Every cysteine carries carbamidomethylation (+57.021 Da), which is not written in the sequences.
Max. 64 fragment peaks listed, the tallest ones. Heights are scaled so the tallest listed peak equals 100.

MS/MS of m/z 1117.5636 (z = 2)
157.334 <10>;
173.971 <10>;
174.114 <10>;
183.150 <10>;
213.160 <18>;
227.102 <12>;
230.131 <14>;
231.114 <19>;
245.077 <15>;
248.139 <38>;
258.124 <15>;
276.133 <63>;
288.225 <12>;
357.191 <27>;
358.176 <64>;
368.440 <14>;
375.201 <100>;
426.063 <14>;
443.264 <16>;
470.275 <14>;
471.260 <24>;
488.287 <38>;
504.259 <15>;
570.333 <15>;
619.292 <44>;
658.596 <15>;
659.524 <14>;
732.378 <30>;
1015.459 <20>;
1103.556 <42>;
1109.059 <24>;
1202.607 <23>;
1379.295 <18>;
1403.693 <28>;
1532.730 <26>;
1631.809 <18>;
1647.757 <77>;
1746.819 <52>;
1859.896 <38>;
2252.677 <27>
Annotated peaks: VL internal (213.16) | DE internal (245.08) | a2 (248.14) | b2-H2O (258.12) | b2 (276.13) | b3-H2O (357.19) | b3-NH3 (358.18) | b3 (375.20) | b4-H2O (470.28) | b4-NH3 (471.26) | b4 (488.29) | y4 (504.26) | b5-NH3 (570.33) | y5 (619.29) | y6 (732.38) | b9-NH3 (1015.46) | y9 (1103.56) | precursor-NH3++ (1109.06) | y10 (1202.61) | y12 (1403.69) | y13 (1532.73) | y14 (1647.76) | y15 (1746.82) | b16 (1859.90)
Candidates, best first:
1) QFVLVDESNVEELIDEVEK, 99%
Error: +5.6 ppm
Share of listed intensity explained: 79%
Backbone bonds with an ion: 12 of 18
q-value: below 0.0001
Measured neutral mass: 2233.113 Da
Order not fixed by the main ion series: Q1-F2, S8-N9, E11-L13, V17-K19

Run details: Proteolysis: trypsin. Ions fragmented via HCD.